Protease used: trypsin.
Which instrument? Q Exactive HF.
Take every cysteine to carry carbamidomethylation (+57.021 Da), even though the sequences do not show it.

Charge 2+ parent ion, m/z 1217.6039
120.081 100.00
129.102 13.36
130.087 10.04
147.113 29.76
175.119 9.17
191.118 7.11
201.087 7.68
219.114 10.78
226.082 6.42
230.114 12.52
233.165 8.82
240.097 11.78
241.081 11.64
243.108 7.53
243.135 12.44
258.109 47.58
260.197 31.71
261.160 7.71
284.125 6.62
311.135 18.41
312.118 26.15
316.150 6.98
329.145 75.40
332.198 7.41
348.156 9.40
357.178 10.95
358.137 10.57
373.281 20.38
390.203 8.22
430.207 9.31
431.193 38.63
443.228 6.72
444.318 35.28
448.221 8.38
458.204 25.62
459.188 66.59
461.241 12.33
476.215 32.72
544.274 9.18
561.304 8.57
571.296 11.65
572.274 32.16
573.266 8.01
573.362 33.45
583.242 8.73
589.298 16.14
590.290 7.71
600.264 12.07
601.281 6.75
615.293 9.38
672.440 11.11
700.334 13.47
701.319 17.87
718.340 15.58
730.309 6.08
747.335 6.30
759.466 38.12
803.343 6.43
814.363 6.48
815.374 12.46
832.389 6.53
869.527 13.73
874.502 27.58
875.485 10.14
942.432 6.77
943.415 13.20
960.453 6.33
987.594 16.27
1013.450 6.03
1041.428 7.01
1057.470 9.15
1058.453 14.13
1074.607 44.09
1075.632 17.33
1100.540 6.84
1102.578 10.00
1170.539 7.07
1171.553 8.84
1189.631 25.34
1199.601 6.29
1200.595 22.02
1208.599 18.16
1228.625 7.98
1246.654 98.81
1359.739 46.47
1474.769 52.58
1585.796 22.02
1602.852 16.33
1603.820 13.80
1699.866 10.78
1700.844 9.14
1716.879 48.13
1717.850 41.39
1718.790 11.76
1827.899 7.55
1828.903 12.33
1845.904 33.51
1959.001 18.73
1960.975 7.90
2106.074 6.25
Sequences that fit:
  QEAFLENQDLGDSLDSVEALIK - secure, 99%
Elemental formula: C105H168N26O40 | Monoisotopic mass: 2433.1911 Da | Matched intensity: 80% | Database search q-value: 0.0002 | Measured neutral mass: 2433.193 Da | Order taken from the database: Q1-E2, S13-L14
Peak assignments: 147.113 [y(1)] | 260.197 [y(2)] | 373.281 [y(3)] | 444.318 [y(4)] | 573.362 [y(5)] | 672.440 [y(6)] | 759.466 [y(7)] | 874.502 [y(8)] | 1074.607 [y(10)] | 1189.631 [y(11)] | 1246.654 [y(12)] | 1359.739 [y(13)] | 1474.769 [y(14)] | 1602.852 [y(15)] | 1716.879 [y(16)] | 1845.904 [y(17)] | 1959.001 [y(18)] | 2106.074 [y(19)] | 258.109 [b(2)] | 329.145 [b(3)] | 476.215 [b(4)] | 589.298 [b(5)] | 718.340 [b(6)] | 832.389 [b(7)] | 960.453 [b(8)] | 129.102 [y(1)-H2O] | 130.087 [y(1)-NH3] | 1228.625 [y(12)-H2O] | 1585.796 [y(15)-NH3] | 1699.866 [y(16)-NH3] | 1827.899 [y(17)-H2O] | 1828.903 [y(17)-NH3] | 240.097 [b(2)-H2O] | 241.081 [b(2)-NH3] | 311.135 [b(3)-H2O] | 312.118 [b(3)-NH3] | 458.204 [b(4)-H2O] | 459.188 [b(4)-NH3] | 571.296 [b(5)-H2O] | 572.274 [b(5)-NH3] | 700.334 [b(6)-H2O] | 701.319 [b(6)-NH3] | 814.363 [b(7)-H2O] | 942.432 [b(8)-H2O] | 943.415 [b(8)-NH3] | 1057.470 [b(9)-H2O] | 1058.453 [b(9)-NH3] | 1170.539 [b(10)-H2O] | 230.114 [a(2)] | 448.221 [a(4)] | 561.304 [a(5)] | 1208.599 [precursor-H2O^2] | 191.118 [int(AF-CO)] | 201.087 [int(EA)] | 219.114 [int(AF)] | 233.165 [int(FL-CO)] | 243.108 [int(NQ)] | 243.135 [int(LE)] | 261.160 [int(FL)] | 316.150 [int(DSL)] | 332.198 [int(AFL)] | 348.156 [int(EAF)] | 357.178 [int(LEN)] | 358.137 [int(NQD)] | 390.203 [int(FLE)] | 461.241 [int(EAFL)] | 120.081 [Imm-F] | 1171.553 [b(10)-H2O isotope]